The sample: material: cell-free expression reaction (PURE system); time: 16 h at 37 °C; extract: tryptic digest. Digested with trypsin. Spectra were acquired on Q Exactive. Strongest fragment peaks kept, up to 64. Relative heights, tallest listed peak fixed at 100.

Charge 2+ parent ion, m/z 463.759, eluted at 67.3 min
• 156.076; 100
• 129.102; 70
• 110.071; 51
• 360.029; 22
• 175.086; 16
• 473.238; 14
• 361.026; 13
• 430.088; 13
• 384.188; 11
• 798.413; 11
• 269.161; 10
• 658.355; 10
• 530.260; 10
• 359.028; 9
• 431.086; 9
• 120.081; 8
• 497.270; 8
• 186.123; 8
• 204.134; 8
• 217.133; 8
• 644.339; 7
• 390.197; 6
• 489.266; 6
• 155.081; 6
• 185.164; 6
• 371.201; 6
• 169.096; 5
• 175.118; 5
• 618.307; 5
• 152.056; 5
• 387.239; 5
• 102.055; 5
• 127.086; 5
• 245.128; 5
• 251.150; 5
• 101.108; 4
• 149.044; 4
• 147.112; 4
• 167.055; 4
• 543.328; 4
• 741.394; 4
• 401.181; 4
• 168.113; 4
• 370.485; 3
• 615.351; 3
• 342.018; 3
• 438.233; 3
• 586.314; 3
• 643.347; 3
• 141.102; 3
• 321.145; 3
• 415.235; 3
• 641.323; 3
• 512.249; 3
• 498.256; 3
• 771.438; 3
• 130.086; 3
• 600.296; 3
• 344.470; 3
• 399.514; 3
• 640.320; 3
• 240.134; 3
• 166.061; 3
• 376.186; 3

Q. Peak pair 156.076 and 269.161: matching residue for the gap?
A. The interval measures 113.085 and matches leucine or isoleucine (L/I), residue mass 113.084.

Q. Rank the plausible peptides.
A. KGPFIDLH (confidence 99%)

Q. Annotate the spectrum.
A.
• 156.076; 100 y1
• 129.102; 70 ?
• 110.071; 51 Imm-H
• 360.029; 22 ?
• 175.086; 16 ?
• 473.238; 14 int PFID
• 361.026; 13 ?
• 430.088; 13 ?
• 384.188; 11 y3
• 798.413; 11 y7
• 269.161; 10 y2
• 658.355; 10 b6
• 530.260; 10 ?
• 359.028; 9 ?
• 431.086; 9 ?
• 120.081; 8 Imm-F
• 497.270; 8 y4
• 186.123; 8 b2
• 204.134; 8 ?
• 217.133; 8 int PF-CO
• 644.339; 7 y5
• 390.197; 6 ?
• 489.266; 6 int FIDL
• 155.081; 6 int GP
• 185.164; 6 ?
• 371.201; 6 y6++
• 169.096; 5 b2-NH3
• 175.118; 5 ?
• 618.307; 5 ?
• 152.056; 5 ?
• 387.239; 5 ?
• 102.055; 5 ?
• 127.086; 5 int GP-CO
• 245.128; 5 int PF
• 251.150; 5 y2-H2O
• 101.108; 4 a1
• 149.044; 4 ?
• 147.112; 4 ?
• 167.055; 4 ?
• 543.328; 4 b5
• 741.394; 4 y6
• 401.181; 4 ?
• 168.113; 4 b2-H2O
• 370.485; 3 ?
• 615.351; 3 ?
• 342.018; 3 ?
• 438.233; 3 ?
• 586.314; 3 ?
• 643.347; 3 ?
• 141.102; 3 ?
• 321.145; 3 ?
• 415.235; 3 int GPFI
• 641.323; 3 b6-NH3
• 512.249; 3 ?
• 498.256; 3 ?
• 771.438; 3 b7
• 130.086; 3 ?
• 600.296; 3 ?
• 344.470; 3 ?
• 399.514; 3 ?
• 640.320; 3 ?
• 240.134; 3 y4-H2O++
• 166.061; 3 ?
• 376.186; 3 int FID

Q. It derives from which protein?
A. Small ribosomal subunit protein uS19 (rpsS, P0A7U5, Escherichia coli), residues 7 to 14.

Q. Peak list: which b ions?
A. b2, b5, b6 and b7.

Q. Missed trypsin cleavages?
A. The peptide has 1, after K1.